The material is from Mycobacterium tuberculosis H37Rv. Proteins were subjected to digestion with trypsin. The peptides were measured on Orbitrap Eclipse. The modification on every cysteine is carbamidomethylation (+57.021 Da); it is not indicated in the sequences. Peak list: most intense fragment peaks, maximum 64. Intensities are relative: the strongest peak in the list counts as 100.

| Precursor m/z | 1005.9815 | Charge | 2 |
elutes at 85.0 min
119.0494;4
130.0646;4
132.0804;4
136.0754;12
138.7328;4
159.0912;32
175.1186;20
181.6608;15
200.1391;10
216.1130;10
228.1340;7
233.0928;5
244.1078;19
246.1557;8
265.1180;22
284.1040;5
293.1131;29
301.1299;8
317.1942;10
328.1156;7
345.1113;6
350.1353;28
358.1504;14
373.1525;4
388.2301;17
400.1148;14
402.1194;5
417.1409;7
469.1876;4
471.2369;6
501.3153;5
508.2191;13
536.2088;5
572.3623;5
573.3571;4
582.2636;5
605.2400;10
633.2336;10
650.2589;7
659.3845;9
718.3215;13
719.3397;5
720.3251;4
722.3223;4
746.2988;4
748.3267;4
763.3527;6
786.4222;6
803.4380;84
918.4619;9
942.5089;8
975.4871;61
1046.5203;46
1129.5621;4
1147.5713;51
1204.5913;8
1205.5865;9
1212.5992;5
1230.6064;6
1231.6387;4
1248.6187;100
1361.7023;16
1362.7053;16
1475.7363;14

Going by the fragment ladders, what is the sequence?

For the precursor at m/z 1005.9815 in charge state 2+, the neutral mass is 2009.948 Da.

The y-ion series, read from the C-terminus, with a start of 19.018 (water plus a proton):
y1 175.1186: +156.1008 = R
y2 246.1557: +71.0371 = A
y3 317.1942: +71.0385 = A
y4 388.2301: +71.0359 = A
y5 501.3153: +113.0852 = L/I
y7 659.3845: +158.0692 = possibly A + S, or G + T (order not shown)
y9 803.4380: +144.0535 = possibly G + S (order not shown)
y10 918.4619: +115.0239 = D
y11 975.4871: +57.0252 = G
y12 1046.5203: +71.0332 = A
y13 1147.5713: +101.0510 = T
y14 1248.6187: +101.0474 = T
y15 1361.7023: +113.0836 = L/I
y16 1475.7363: +114.0340 = N
Last y ion to whole peptide (MH+): 535.22 = a stretch that the mass alone does not identify

The b ladder begins at 1.007 (a proton) and is read from the N-terminus:
b2 293.1131: +292.1058 = possibly E + Y (order not shown)
b3 350.1353: +57.0222 = G
b4 536.2088: +186.0735 = W
b5 650.2589: +114.0501 = N

Putting the steps together: [gap 292.1058]GWNLTTAGD[gap 144.0535][gap 158.0692]LAAAR. This is not a full sequence. I and L are not distinguished.

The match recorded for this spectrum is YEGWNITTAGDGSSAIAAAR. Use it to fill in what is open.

YE weighs 292.106, for the gap of 292.1058.
GS weighs 144.053, for the gap of 144.0535.
SA weighs 158.069, for the gap of 158.0692.
Peptide mass: 2009.944 Da (calculated).

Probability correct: 99%
Fragment assignments: 136.0754: Y immonium | 159.0912: W immonium | 175.1186: y1 | 200.1391: NI-28 internal | 216.1130: GW-28 internal | 228.1340: NI internal | 244.1078: GW internal | 246.1557: y2 | 265.1180: a2 | 293.1131: b2 | 301.1299: WN internal | 317.1942: y3 | 350.1353: b3 | 358.1504: GWN internal | 373.1525: EGW internal | 388.2301: y4 | 471.2369: GWNI internal | 501.3153: y5 | 508.2191: a4 | 536.2088: b4 | 633.2336: b5-17 | 650.2589: b5 | 659.3845: y7 | 803.4380: y9 | 918.4619: y10 | 975.4871: y11 | 1046.5203: y12 | 1129.5621: y13-18 | 1147.5713: y13 | 1230.6064: y14-18 | 1248.6187: y14 | 1361.7023: y15 | 1362.7053: y15 isotope | 1475.7363: y16